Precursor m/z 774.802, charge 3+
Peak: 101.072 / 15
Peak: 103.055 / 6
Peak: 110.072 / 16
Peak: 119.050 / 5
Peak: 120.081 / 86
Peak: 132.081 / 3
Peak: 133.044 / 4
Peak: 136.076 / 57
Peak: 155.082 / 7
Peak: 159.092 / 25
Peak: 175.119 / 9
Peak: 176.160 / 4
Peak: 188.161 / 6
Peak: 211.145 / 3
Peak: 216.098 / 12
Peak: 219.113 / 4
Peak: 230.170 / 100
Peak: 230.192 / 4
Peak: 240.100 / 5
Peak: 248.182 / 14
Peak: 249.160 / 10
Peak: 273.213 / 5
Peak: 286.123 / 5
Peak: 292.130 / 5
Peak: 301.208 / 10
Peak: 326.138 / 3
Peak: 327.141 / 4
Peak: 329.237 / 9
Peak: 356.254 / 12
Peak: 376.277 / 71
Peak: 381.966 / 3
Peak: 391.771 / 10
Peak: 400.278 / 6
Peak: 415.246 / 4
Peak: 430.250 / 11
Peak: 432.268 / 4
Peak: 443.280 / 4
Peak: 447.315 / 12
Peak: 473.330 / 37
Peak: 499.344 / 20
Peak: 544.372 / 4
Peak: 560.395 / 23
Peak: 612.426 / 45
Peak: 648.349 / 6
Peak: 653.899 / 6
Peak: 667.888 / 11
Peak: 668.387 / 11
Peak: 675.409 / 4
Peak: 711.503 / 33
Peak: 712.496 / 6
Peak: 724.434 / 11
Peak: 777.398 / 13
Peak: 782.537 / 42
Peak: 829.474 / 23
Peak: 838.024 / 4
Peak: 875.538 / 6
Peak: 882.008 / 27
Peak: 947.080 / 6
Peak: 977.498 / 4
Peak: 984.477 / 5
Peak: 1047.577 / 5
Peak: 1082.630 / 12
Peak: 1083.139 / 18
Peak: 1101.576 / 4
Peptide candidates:
- (tmt)-AEFAEISK(tmt)LVTDLAK(tmt) 99%
Explained intensity: 43% | Bonds covered: 10 of 14 | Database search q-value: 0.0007
Peak labels: 376.28 is y1, 447.32 is y2, 560.40 is y3, 875.54 is y6, 838.02 is y11(2+), 947.08 is y13(2+), 301.21 is b1, 430.25 is b2, 648.35 is b4, 777.40 is b5, 977.50 is b7, 667.89 is b8(2+), 724.43 is b9(2+), 882.01 is b12(2+), 273.21 is a1, 120.08 is imm. F, 230.17 is whole tag, 668.39 is b8(2+)+i

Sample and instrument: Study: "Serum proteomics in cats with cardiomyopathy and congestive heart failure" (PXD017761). Taxonomy: Felis catus. Sample details: material: serum. Proteins were subjected to digestion with trypsin. MS/MS acquired on Q Exactive.